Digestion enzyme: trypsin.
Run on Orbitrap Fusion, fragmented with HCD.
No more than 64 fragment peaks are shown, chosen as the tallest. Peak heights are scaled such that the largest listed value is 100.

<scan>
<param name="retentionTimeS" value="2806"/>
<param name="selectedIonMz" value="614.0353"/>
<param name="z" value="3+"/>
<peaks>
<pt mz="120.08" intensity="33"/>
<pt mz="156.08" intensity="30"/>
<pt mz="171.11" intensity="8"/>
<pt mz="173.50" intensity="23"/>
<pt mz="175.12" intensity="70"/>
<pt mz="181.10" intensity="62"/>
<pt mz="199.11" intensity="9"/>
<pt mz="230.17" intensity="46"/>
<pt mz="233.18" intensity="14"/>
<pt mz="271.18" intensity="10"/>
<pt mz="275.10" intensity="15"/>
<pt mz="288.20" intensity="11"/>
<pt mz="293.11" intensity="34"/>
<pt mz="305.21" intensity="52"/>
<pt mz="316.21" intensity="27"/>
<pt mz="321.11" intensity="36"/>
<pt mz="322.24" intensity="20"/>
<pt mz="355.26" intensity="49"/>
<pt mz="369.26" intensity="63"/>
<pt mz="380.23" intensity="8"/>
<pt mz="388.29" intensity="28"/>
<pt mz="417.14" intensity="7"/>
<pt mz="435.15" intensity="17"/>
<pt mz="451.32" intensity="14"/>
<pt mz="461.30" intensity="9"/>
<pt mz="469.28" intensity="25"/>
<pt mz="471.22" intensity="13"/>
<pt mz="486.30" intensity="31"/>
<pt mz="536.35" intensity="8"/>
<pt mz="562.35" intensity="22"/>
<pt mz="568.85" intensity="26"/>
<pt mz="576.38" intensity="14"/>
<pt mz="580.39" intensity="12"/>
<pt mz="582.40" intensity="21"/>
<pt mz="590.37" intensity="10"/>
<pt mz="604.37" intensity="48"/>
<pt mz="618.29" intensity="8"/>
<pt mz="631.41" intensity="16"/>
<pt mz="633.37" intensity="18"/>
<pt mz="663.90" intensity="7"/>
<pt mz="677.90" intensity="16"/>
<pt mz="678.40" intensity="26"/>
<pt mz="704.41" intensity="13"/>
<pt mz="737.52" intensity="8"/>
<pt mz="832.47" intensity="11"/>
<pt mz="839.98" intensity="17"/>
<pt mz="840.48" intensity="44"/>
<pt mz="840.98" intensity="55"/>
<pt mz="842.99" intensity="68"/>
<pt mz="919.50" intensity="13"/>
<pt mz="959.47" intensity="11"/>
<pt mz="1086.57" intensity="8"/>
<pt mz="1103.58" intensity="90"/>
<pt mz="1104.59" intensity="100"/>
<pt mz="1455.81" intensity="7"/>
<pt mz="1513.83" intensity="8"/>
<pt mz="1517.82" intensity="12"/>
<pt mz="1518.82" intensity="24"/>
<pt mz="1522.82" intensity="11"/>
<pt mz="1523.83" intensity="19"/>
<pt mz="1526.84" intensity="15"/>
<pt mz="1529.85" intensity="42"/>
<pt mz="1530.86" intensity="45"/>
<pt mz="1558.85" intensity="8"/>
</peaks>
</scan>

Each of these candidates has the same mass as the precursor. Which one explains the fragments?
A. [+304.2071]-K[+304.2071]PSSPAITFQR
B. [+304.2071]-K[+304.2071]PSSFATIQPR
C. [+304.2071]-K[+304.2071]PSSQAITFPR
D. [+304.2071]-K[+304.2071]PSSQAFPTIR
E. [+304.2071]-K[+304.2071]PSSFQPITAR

Result: D, [+304.2071]-K[+304.2071]PSSQAFPTIR. Matched b and y ions by option: 7 for A, 7 for B, 11 for C, 14 for D and 7 for E.

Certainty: near certain, 99%
Fragment ions:
  1104.59 y10 isotope
  1103.58 y10
  175.12 y1
  369.26 b1++
  305.21 cleaved tag
  604.37 b6++
  120.08 F immonium
  486.30 y4
  568.85 b5++
  469.28 y4-NH3
  633.37 y5
  677.90 b7++
  919.50 y8
  704.41 y6
  471.22 internal PSSQA
  288.20 y2
  832.47 y7
  271.18 y2-NH3
  461.30 b3++
  618.29 internal PSSQAF
  737.52 b1